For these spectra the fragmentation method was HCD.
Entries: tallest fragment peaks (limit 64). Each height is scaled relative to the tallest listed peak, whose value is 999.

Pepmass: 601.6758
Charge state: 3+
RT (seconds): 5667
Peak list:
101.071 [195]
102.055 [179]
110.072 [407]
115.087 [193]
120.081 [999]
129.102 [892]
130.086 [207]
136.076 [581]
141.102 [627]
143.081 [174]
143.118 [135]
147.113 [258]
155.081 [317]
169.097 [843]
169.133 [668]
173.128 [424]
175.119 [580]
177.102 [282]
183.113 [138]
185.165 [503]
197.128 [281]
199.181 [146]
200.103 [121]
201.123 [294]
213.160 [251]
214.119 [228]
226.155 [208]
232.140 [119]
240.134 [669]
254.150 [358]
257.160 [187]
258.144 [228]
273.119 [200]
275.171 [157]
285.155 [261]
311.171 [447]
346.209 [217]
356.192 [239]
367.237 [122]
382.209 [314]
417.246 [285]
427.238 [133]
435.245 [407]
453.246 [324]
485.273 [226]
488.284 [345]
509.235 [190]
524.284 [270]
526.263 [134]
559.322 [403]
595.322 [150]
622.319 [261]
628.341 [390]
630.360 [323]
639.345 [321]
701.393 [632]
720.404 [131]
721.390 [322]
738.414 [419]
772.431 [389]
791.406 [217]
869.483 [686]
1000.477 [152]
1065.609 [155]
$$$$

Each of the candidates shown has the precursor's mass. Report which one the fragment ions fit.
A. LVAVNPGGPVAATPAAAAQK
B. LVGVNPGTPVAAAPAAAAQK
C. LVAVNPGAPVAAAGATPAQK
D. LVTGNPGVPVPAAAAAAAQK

Answer: D (LVTGNPGVPVPAAAAAAAQK). b and y ions matched to peaks: 7 for A, 11 for B, 4 for C and 16 for D.

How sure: high, 99%
Peak labels: 101.071 imm Q; 129.102 y1-H2O+; 130.086 y1-NH3+; 147.113 y1+; 185.165 a2+; 213.160 b2+; 214.119 int. AAA; 240.134 int. PAA; 254.150 int. PGV; 257.160 y2-H2O+; 258.144 y2-NH3+; 273.119 int. TGN; 275.171 y2+; 285.155 int. AAAA; 311.171 int. PAAA; 346.209 y3+; 382.209 int. PAAAA; 417.246 y4+; 435.245 y10++; 453.246 int. PAAAAA; 485.273 b5+; 488.284 y5+; 559.322 y6+; 622.319 b7-NH3+; 630.360 y7+; 639.345 b7+; 701.393 y8+; 720.404 b8-H2O+; 721.390 b8-NH3+; 738.414 b8+; 772.431 y9+; 869.483 y10+; 1065.609 y12+